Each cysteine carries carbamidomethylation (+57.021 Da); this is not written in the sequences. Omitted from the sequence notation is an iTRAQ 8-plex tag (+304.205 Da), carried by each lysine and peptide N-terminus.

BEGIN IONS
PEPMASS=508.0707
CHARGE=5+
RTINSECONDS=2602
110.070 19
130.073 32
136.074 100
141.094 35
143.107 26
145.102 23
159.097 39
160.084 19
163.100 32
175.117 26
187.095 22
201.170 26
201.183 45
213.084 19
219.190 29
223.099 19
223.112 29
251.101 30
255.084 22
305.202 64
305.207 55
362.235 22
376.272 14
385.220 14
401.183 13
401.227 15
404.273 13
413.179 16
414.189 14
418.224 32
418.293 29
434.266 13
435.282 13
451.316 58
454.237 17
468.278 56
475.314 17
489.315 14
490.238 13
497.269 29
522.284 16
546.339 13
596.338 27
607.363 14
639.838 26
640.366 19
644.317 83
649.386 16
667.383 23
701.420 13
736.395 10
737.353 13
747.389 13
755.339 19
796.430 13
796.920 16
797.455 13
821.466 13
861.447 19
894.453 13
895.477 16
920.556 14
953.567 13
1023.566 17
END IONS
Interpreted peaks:
- 110.070: imm. H
- 136.074: imm. Y
- 175.117: y1
- 385.220: internal DLR
- 418.224: y3
- 468.278: b1
- 522.284: internal LRDH
- 596.338: b2
- 639.838: y10^2
- 644.317: y5
- 796.430: y13^2
- 894.453: y7
Interpretation: YQVSYVVDLRDHLPEWGR (prob. 90%)
Modifications: only the fixed ones; Calculated monoisotopic mass: 2535.3177 Da; Mass error: -0.2 ppm; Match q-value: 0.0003; Measured neutral mass: 2535.317 Da; Stretches of unproven order: V3-Y5, V6-D8, L9-D11, H12-L13, P14-E15, W16-G17

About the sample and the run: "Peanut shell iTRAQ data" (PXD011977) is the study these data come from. The sample originates from Arachis hypogaea. Experimental condition: run type: fraction series; material: shell; extract: high-pH reversed-phase peptide fraction; itraq channels: mixed treatment conditions. Enzyme used for proteolysis: trypsin. Measurements were performed with TripleTOF 5600 as the instrument.